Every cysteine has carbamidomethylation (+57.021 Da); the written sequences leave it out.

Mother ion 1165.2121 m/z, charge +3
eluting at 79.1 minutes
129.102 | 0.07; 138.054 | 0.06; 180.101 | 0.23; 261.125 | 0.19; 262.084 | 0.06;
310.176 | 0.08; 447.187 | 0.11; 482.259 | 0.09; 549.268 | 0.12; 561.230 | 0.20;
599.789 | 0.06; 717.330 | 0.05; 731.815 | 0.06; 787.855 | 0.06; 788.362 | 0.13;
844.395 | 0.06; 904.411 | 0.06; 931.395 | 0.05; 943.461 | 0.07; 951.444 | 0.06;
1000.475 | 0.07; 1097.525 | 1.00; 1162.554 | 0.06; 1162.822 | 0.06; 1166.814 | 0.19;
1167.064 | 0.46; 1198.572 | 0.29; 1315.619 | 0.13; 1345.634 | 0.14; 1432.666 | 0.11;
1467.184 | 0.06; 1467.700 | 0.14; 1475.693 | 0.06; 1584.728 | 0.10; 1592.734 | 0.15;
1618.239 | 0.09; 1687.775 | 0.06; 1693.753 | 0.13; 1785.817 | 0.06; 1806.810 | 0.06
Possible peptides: {"IM(ox)ADNPSWDGEKTIIITCSFTPGSCTLTAYK": "secure"}
Modifications: oxidation on M2
Chemical formula: C152H237N37O51S3
Monoisotopic mass: 3492.6251 Da
Precursor error: -3.0 ppm
Bonds covered: 15 of 30
Protein match: Pre-mRNA-processing-splicing factor 8 (PRPF8, Q6P2Q9)
Residues: 2199-2229
Measured neutral mass: 3492.614 Da
Peak identities: y1-H2O at 129.10, b2 at 261.13, TC internal at 262.08, y2 at 310.18, b4 at 447.19, y4 at 482.26, y10(2+) at 549.27, b5 at 561.23, y11(2+) at 599.79, b14(2+) at 787.86, b15(2+) at 844.40, b8 at 931.40, y8 at 943.46, y17-H2O(2+) at 951.44, y9 at 1000.48, y10 at 1097.53, y11 at 1198.57, y12 at 1345.63, y13 at 1432.67, y26(2+) at 1467.18, b29(2+) at 1592.73, b15 at 1687.78, y15 at 1693.75, y16 at 1806.81

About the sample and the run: The sample analysed here came from Homo sapiens. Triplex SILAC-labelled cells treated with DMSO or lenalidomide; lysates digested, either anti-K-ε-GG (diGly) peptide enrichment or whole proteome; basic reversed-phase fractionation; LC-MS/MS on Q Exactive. Sample details: extract: whole proteome; method: triplex SILAC (light/medium/heavy), basic reversed-phase fractionation, Q Exactive; silac mix: light lenalidomide 1 uM, medium lenalidomide 10 uM, heavy DMSO; fraction: 20. Proteins were cut into peptides with trypsin. Which fragmentation method? HCD.